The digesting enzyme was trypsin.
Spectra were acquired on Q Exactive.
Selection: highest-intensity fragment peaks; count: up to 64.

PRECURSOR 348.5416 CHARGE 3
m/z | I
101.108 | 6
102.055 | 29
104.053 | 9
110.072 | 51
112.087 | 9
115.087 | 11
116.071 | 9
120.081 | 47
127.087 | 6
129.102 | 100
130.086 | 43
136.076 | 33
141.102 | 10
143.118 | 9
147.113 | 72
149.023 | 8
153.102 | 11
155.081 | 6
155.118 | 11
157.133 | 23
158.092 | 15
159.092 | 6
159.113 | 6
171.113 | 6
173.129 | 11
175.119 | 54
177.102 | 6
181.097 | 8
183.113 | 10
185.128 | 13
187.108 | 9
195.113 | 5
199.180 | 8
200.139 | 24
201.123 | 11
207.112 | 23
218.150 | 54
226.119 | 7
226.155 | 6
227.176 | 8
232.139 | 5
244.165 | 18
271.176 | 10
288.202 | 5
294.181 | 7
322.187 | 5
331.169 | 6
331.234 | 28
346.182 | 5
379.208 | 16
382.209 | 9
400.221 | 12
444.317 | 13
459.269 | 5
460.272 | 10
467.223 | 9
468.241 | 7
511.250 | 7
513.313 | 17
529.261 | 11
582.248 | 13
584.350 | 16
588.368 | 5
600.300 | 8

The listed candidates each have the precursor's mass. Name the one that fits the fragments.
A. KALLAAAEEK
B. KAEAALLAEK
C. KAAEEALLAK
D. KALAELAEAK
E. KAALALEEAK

The answer is C.

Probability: 99%
Fragment ions: {"a1": 101.108, "imm E": 102.055, "b3-H2O++": 127.087, "y1-H2O": 129.102, "y1-NH3": 130.086, "y1": 147.113, "b2-NH3": 183.113, "b2": 200.139, "y2-NH3": 201.123, "y2": 218.150, "b3": 271.176, "y3": 331.234, "b4-H2O": 382.209, "b4": 400.221, "y4": 444.317, "b5-H2O": 511.250, "b5": 529.261, "b6": 600.300}